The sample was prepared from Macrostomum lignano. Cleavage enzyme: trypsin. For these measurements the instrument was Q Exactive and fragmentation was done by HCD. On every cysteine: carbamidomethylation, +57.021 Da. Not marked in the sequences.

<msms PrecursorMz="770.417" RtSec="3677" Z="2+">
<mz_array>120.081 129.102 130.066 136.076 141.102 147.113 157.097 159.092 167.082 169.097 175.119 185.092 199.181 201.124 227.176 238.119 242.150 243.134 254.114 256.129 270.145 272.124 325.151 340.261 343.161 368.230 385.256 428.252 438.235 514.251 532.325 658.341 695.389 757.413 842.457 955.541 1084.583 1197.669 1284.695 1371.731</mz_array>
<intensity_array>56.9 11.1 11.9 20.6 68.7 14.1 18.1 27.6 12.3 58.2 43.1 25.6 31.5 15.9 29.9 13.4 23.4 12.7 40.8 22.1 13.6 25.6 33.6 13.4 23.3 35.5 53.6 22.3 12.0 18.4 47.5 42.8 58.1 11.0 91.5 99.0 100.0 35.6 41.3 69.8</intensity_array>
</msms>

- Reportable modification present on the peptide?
  No, none to report.

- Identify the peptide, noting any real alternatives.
  1. APSSLELFYFPIR	99%

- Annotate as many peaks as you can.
  1084.583 y8
955.541 y7
842.457 y6
1371.731 y11
141.102 a2
169.097 b2
695.389 y5
120.081 imm F
385.256 y3
532.325 y4
175.119 y1
1284.695 y10
254.114 internal PSS-H2O
1197.669 y9
368.230 y3-NH3
325.151 b4-H2O
272.124 internal PSS
185.092 internal PS
343.161 b4
256.129 b3
136.076 imm Y
514.251 internal PSSLE
157.097 internal PS-CO
201.124 internal SL
238.119 b3-H2O
243.134 internal LE
167.082 internal PS-H2O
438.235 b5-H2O

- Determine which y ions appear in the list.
  y1, y3, y4, y5, y6, y7, y8, y9, y10 and y11.

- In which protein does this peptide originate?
  glutathione transferase (A0A1I8I9P1), residues 305 to 317; it is shared, with other genes numbering 2.